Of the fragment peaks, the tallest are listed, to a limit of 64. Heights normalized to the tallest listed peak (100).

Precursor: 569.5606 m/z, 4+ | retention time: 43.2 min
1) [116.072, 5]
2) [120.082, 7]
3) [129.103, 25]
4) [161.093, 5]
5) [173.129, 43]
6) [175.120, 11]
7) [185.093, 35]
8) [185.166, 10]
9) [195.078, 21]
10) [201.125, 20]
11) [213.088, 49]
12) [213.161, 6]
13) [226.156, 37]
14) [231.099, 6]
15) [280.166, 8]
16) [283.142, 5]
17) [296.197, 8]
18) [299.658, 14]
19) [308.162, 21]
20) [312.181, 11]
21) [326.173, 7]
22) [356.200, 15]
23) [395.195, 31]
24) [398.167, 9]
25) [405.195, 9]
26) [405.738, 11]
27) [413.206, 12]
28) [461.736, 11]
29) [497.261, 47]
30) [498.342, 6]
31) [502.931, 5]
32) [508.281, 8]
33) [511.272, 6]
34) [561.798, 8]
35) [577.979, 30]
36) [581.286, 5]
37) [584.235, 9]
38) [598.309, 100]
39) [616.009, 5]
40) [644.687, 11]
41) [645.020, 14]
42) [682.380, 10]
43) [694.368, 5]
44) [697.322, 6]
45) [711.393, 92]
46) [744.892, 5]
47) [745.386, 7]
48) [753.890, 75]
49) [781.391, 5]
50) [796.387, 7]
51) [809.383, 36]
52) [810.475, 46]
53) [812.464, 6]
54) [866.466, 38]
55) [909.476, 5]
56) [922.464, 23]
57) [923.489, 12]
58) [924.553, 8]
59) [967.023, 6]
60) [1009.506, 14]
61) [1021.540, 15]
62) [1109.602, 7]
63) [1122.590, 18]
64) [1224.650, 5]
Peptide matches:
1. [Acetyl]-TSISIPKPGQDGEIVITGQHR (firm)
Modified residues: acetylation on the N-terminus | Molecular formula: C98H163N29O33 | Precursor mass error: +7.2 ppm | Bond coverage: 11 of 20 | Species: Homo sapiens | Measured neutral mass: 2274.213 Da
Annotated peaks:
ion	m/z
y1	175.120
y2	312.181
y4	497.261
y5	598.309
y5(2+)	299.658
y6	711.393
y6(2+)	356.200
y7(2+)	405.738
y11	1224.650
y14(2+)	753.890
y14(3+)	502.931
y16(2+)	866.466
y16(3+)	577.979
y18(3+)	644.687
y19(3+)	682.380
b2	231.099
y5-NH3	581.286
y6-NH3	694.368
y14-H2O(2+)	744.892
b2-H2O	213.088
b3-H2O	326.173
b4-H2O	413.206
a1	116.072
internal-SI-CO	173.129
internal-IV-CO	185.166
internal-SI	201.125
internal-IV	213.161
internal-PK	226.156
internal-PGQ	283.142
internal-PGQD	398.167
internal-PGQDGE	584.235
y18(3+)+i	645.020

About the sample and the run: This sample is of Homo sapiens origin. Enzymatic digestion was performed using trypsin. Fragmentation | HCD.